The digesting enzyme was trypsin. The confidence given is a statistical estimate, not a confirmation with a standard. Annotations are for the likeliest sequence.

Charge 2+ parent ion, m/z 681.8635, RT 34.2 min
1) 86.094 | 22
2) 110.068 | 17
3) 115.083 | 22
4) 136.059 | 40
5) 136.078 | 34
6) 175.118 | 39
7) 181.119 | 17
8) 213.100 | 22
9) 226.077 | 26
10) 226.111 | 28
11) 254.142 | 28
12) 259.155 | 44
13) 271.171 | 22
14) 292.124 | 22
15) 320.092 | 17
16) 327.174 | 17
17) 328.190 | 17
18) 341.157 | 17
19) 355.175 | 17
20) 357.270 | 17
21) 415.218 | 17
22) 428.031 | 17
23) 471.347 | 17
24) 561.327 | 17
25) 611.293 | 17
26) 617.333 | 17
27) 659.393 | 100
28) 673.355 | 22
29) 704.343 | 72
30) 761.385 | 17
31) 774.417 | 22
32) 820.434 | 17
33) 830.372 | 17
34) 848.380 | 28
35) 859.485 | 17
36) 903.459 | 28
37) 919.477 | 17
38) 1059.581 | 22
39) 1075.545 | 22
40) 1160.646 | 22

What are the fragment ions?
imm L/I (86.094) | y1 (175.118) | y2-17 (271.171) | y3-17 (328.190) | y7 (659.393) | parent-17(2+) (673.355) | b6 (704.343) | b7 (761.385) | y8 (774.417) | b8-18 (830.372) | b8 (848.380) | y9 (903.459) | y11 (1059.581) | b11 (1075.545)

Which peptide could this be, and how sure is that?
RFGVEDGSVAGLR
Confidence in the match: 99%